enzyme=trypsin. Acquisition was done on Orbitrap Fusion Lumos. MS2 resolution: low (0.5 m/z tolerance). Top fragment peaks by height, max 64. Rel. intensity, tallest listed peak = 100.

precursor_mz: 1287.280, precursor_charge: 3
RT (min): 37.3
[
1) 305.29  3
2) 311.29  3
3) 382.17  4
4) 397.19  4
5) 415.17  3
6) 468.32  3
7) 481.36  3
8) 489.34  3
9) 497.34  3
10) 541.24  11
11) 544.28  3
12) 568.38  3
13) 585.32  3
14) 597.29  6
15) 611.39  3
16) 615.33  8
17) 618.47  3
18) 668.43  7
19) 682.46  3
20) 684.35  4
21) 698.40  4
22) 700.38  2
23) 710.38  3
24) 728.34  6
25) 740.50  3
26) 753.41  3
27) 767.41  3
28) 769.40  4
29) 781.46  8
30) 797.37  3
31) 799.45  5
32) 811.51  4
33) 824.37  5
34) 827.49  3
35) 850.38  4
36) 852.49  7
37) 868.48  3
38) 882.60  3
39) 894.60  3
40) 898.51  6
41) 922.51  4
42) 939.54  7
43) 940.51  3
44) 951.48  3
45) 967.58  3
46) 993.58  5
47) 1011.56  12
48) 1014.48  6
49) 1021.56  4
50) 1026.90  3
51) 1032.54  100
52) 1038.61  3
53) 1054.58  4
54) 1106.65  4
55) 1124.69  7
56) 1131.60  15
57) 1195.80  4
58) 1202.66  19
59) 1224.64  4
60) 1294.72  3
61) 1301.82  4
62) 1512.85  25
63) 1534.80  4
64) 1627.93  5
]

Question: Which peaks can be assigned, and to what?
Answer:
305.29 → y_3 +ASK
489.34 → y_5 +AI
618.47 → y_6 +E
468.32 → y_9++ +SDD
1032.54 → y_10 +P
1131.60 → y_11 +V
1202.66 → y_12 +A
1301.82 → y_13 +V
1512.85 → y_15 +PN
1627.93 → y_16 +D
611.39 → b_6
740.50 → b_7 +E
811.51 → b_8 +A
1011.56 → b_10 +EA
1124.69 → b_11 +I
1195.80 → b_12 +A
1294.72 → b_13 +V
922.51 → b_9-H2O
993.58 → b_10-H2O
1106.65 → b_11-H2O

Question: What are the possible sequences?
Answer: IETPVAEAEAIAVDDGPEPADAADPNVAVPSDDEAIASK [99%]

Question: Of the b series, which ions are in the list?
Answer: b6, b7, b8, b10, b11, b12 and b13.

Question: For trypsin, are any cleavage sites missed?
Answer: None present.

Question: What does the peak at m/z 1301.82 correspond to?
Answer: m/z 1301.82: y_13, the last 13 residues (VAVPSDDEAIASK), charge 1+.